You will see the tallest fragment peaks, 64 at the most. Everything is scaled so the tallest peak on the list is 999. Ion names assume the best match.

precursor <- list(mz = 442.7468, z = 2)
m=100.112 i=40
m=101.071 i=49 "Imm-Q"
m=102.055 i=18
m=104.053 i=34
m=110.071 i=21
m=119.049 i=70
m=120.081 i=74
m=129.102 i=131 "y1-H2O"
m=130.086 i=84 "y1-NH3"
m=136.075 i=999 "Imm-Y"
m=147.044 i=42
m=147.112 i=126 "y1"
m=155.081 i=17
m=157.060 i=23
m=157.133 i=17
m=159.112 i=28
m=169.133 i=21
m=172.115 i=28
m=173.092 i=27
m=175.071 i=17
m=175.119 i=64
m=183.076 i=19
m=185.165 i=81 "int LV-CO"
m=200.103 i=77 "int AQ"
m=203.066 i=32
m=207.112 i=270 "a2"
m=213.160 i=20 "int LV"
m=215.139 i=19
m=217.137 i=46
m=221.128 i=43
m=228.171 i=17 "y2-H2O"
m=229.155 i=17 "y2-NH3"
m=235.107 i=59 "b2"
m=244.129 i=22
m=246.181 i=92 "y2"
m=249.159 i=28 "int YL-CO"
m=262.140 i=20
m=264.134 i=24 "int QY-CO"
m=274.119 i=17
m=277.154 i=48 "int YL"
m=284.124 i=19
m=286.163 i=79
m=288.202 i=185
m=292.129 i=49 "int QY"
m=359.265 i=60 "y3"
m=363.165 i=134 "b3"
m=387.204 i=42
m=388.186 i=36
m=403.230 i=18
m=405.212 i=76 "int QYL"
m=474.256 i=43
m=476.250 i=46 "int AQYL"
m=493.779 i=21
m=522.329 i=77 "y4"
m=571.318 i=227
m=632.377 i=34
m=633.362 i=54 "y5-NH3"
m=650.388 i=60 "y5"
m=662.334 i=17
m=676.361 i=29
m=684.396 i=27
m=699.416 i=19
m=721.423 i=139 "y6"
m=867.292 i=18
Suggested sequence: YAQYLVK
Probability: 99%
Alternative assignments: none close
Modified residues: none; Theoretical neutral mass: 883.4804 Da; Precursor error: -1.5 ppm; Matched intensity: 64%; Backbone bonds with an ion: 6 of 6; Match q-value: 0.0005; Protein: Alpha-glucosidase (R4WDP5); Taxon: Riptortus pedestris; Observed mass: 883.479 Da; Order taken from the database: none

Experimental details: Digestion protease: trypsin. Recorded on Q Exactive.